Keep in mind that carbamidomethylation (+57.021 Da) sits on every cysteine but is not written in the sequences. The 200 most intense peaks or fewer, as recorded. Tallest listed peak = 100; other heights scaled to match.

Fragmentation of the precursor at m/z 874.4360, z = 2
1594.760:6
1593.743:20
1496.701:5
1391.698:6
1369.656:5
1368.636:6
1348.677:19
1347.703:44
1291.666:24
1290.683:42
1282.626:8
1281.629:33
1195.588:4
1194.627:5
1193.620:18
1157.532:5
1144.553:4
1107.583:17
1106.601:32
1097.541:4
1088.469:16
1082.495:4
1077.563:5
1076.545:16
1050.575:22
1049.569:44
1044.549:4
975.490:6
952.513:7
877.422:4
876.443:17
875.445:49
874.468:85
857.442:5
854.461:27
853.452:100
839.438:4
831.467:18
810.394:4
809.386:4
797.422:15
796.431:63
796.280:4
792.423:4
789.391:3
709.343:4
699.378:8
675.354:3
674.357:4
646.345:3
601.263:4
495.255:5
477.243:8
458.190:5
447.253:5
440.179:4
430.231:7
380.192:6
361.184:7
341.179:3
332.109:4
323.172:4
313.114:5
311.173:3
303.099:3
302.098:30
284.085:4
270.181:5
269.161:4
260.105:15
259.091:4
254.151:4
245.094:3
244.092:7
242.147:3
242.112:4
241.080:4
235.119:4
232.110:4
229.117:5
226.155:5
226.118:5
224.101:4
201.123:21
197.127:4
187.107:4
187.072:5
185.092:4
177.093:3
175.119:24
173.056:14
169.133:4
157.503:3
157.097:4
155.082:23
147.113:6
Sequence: DGEVGPSGPVGPPGLAGER
How sure: confident, 99%
Alternatives: -
PTMs: none
Formula: C74H118N22O27
Theoretical neutral mass: 1746.8537 Da
Matched intensity: 52%
Bond coverage: 13 of 18
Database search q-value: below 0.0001
Taxon: Homo sapiens
Observed mass: 1746.857 Da
Order not shown by the fragments: D1-G2, P13-A16, G17-E18
Fragment matches: 175.119 y1 | 361.184 y3 | 699.378 y7 | 796.431 y8 | 853.452 y9 | 952.513 y10 | 1049.569 y11 | 1106.601 y12 | 1193.620 y13 | 1290.683 y14 | 1347.703 y15 | 674.357 y15²⁺ | 173.056 b2 | 302.098 b3 | 458.190 b5 | 284.085 b3-H2O | 440.179 b5-H2O | 155.082 internal-GP | 157.097 internal-VG | 169.133 internal-PV-CO | 185.092 internal-PS | 187.072 internal-GE | 197.127 internal-PV | 201.123 internal-EV-CO | 224.101 internal-GPS-H2O | 229.117 internal-EV | 242.112 internal-GPS | 254.151 internal-VGP | 311.173 internal-GPVG | 341.179 internal-VGPS | 495.255 internal-PSGPVG | 303.099 b3 M+1 | 854.461 y9 M+1 | 1050.575 y11 M+1 | 1194.627 y13 M+1

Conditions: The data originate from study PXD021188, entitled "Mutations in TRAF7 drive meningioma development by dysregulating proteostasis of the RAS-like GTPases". The sample is from Homo sapiens. Sample details: material: primary meningeal cells; extract: tryptic digest, total proteome. The peptides come from proteins digested with trypsin. Recorded on Q Exactive HF.